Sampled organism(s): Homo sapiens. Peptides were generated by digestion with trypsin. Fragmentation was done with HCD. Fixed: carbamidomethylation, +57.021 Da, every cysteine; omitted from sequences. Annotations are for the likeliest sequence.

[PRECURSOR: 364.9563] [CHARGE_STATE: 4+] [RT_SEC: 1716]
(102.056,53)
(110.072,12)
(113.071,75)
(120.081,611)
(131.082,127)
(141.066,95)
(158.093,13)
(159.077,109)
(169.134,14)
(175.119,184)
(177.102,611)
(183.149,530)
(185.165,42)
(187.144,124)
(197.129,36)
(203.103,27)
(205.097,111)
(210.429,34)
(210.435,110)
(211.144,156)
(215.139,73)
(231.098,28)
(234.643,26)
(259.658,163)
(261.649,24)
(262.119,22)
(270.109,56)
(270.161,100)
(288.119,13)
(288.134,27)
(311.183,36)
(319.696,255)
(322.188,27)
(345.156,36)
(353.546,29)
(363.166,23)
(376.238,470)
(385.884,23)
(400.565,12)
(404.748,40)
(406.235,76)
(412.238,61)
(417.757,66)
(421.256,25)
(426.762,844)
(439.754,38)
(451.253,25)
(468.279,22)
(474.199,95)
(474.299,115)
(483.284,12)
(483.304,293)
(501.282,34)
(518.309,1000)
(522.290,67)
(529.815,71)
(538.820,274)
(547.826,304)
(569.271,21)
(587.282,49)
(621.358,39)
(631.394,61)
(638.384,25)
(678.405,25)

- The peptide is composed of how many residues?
  13 amino acid residues.

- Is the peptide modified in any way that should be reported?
  No, nothing to report.

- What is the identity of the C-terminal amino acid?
  Residue: arginine (R).

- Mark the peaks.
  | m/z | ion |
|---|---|
| 175.119 | y(1) |
| 468.279 | y(3) |
| 234.643 | y(3)^2 |
| 270.161 | y(4)^2 |
| 638.384 | y(5) |
| 319.696 | y(5)^2 |
| 376.238 | y(6)^2 |
| 426.762 | y(7)^2 |
| 483.304 | y(8)^2 |
| 547.826 | y(9)^2 |
| 205.097 | b(2) |
| 262.119 | b(3) |
| 363.166 | b(4) |
| 158.093 | y(1)-NH3 |
| 451.253 | y(3)-NH3 |
| 522.290 | y(4)-NH3 |
| 261.649 | y(4)-NH3^2 |
| 621.358 | y(5)-NH3 |
| 311.183 | y(5)-NH3^2 |
| 417.757 | y(7)-H2O^2 |
| 474.299 | y(8)-H2O^2 |
| 538.820 | y(9)-H2O^2 |
| 345.156 | b(4)-H2O |
| 474.199 | b(5)-H2O |
| 587.282 | b(6)-H2O |
| 177.102 | a(2) |
| 131.082 | int. GT-CO |
| 141.066 | int. GT-H2O |
| 159.077 | int. GT |
| 187.144 | int. LT-CO |
| 197.129 | int. LT-H2O |
| 203.103 | int. TE-CO |
| 215.139 | int. LT |
| 231.098 | int. TE |
| 270.109 | int. GTE-H2O |
| 288.119 | int. GTE |
| 421.256 | int. LVAH |
| 102.056 | E immonium |
| 110.072 | H immonium |
| 120.081 | F immonium |

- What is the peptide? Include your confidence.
  GFGTELTLVAHRR (99%)